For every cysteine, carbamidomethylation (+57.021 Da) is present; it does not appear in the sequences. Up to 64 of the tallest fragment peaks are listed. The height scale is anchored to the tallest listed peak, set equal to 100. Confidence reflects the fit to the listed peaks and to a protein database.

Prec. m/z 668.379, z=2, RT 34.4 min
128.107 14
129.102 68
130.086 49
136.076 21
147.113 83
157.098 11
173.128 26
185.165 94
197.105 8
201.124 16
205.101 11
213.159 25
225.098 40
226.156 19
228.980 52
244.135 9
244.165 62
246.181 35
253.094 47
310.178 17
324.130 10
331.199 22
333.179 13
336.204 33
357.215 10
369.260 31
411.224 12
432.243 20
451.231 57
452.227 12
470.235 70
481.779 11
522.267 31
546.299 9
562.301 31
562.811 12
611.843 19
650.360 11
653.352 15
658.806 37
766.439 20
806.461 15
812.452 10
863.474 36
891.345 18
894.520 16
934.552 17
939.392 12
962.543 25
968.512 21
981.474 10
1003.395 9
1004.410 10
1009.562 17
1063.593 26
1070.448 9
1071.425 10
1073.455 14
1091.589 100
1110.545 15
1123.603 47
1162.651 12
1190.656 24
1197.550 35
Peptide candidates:
* LVNDKIELTYK (99%)
Chemical formula: C61H102N14O19
Theoretical neutral mass: 1334.7446 Da
Matched intensity: 33%
Backbone bonds with an ion: 10 of 10
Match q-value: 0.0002
Order not shown by the fragments: none
Peak annotations:
- 129.102: y1-H2O
- 130.086: y1-NH3
- 136.076: imm Y
- 147.113: y1
- 185.165: a2
- 213.159: b2
- 310.178: y2
- 357.215: internal DKI
- 411.224: y3
- 562.301: y9++
- 611.843: y10++
- 653.352: y5
- 766.439: y6
- 812.452: b7
- 894.520: y7
- 1009.562: y8
- 1123.603: y9

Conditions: Sample details: organism: Metallosphaera javensis; material: whole cells; treatment: none (host monoculture). Proteolysis was carried out with trypsin. Fragment spectra were generated by HCD and measured on Orbitrap Exploris 480.